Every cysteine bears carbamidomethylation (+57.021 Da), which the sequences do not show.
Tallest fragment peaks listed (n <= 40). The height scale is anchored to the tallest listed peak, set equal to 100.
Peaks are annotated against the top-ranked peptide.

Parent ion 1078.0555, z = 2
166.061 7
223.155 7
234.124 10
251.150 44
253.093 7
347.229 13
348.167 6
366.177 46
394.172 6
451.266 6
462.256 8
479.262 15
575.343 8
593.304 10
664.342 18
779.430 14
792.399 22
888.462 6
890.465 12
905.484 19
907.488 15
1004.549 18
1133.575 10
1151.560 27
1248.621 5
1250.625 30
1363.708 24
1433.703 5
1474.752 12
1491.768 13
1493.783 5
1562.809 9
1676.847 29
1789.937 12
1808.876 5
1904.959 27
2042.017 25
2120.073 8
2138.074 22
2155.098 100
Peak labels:
m/z 347.229: y3 +SLK
m/z 462.256: y4 +D
m/z 575.343: y5 +L
m/z 779.430: y7 +GF
m/z 907.488: y8 +Q
m/z 1151.560: y10 +ED
m/z 1250.625: y11 +V
m/z 1363.708: y12 +L
m/z 1491.768: y13 +Q
m/z 1562.809: y14 +A
m/z 1676.847: y15 +N
m/z 1789.937: y16 +I
m/z 1904.959: y17 +D
m/z 2042.017: y18 +H
m/z 251.150: b2 +LH
m/z 366.177: b3 +D
m/z 479.262: b4 +I
m/z 593.304: b5 +N
m/z 664.342: b6 +A
m/z 792.399: b7 +Q
m/z 905.484: b8 +L
m/z 1004.549: b9 +V
m/z 1248.621: b11 +ED
m/z 1433.703: b13 +QG
m/z 1808.876: b16 +FLD
m/z 890.465: y8-NH3
m/z 1474.752: y13-NH3
m/z 348.167: b3-H2O
m/z 888.462: b8-NH3
m/z 223.155: a2
m/z 451.266: a4
m/z 2155.098: p
m/z 253.093: int. HD
Putative peptide: LHDINAQLVEDQGFLDSLK
Reliability: 0.99
Modified residues: none
Formula: C95H151N25O32
Intensity explained: 90%
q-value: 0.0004
Protein: AP complex subunit beta (NEMVEDRAFT_v1g190491, A7SJK8)
Organism: Nematostella vectensis
Order not shown by the fragments: E10-D11, S17-K19

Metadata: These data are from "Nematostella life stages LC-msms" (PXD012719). Source organism: Nematostella vectensis. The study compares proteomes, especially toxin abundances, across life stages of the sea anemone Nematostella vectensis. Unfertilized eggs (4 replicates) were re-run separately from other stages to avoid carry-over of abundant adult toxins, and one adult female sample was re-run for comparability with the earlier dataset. Protein cleavage by trypsin. Recorded on Q Exactive. Fragment peaks have been charge-reduced to 1+ wherever their charge could be determined.